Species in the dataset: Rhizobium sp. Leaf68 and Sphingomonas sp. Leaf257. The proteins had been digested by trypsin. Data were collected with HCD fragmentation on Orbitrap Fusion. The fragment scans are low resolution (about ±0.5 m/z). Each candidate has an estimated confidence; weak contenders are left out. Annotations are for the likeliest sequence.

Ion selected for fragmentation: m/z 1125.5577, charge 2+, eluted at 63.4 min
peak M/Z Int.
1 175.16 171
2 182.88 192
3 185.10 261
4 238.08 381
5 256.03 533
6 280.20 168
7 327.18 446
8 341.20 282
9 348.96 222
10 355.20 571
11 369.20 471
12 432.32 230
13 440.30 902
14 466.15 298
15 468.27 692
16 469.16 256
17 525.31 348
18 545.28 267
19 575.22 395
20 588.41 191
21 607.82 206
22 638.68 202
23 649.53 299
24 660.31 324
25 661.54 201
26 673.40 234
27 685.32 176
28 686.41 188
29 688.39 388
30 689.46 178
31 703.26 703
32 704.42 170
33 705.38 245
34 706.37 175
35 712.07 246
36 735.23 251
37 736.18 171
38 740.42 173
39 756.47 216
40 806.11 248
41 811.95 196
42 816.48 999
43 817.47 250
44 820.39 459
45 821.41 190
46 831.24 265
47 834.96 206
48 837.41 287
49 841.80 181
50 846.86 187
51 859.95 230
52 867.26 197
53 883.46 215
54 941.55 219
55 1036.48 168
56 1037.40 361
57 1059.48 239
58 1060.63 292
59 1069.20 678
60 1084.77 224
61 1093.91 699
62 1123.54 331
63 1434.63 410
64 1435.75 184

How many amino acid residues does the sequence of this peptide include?
21 residues.

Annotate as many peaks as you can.
175.16: y1
280.20: b3-H2O
341.20: a4
369.20: b4
432.32: y3
440.30: a5
468.27: b5
469.16: b5 isotope
525.31: b6
545.28: y4
660.31: y12-H2O^2+ or a7
673.40: y6
688.39: b7
689.46: b7 isotope
816.48: b8
817.47: b8 isotope
820.39: y7
821.41: y7 isotope
941.55: y17^2+
1036.48: y9
1069.20: y20^2+
1123.54: y10
1434.63: y13
1435.75: y13 isotope

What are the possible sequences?
* IPSAVGYQPTLSTDM(ox)GALQER | almost certain, 99%

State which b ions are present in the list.
b4, b5, b6, b7 and b8.